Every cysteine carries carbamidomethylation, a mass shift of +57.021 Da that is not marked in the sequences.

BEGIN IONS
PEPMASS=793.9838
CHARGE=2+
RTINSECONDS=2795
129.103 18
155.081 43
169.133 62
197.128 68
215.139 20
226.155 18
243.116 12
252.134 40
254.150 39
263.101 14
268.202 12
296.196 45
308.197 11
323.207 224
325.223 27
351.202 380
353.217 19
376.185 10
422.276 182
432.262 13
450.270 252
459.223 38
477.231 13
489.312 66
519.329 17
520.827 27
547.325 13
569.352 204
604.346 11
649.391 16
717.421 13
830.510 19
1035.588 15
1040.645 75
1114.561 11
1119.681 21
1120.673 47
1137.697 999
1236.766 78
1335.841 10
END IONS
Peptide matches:
1. PGPVVPPILLDVKSR, secure, 99%
PTMs: none
Monoisotopic mass: 1585.9556 Da
Precursor error: -1.6 ppm
Share of listed intensity explained: 94%
Neutral mass: 1585.953 Da
Stretches of unproven order: P1-G2, P7-I8, V12-R15
Peak assignments:
  489.312 y4
  604.346 y5
  717.421 y6
  830.510 y7
  1040.645 y9
  520.827 y9^2+
  1137.697 y10
  569.352 y10^2+
  1236.766 y11
  1335.841 y12
  155.081 b2
  252.134 b3
  351.202 b4
  450.270 b5
  547.325 b6
  1119.681 y10-H2O
  1120.673 y10-NH3
  432.262 b5-H2O
  323.207 a4
  422.276 a5
  519.329 a6
  169.133 internal-PV-CO
  197.128 internal-PV
  254.150 internal-GPV
  296.196 internal-PVV
  308.197 internal-PPI
  353.217 internal-GPVV
  649.391 internal-PPILLD

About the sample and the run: Conditions of this sample: run type: standard. Acquired with HCD fragmentation. Material: synthetic peptides.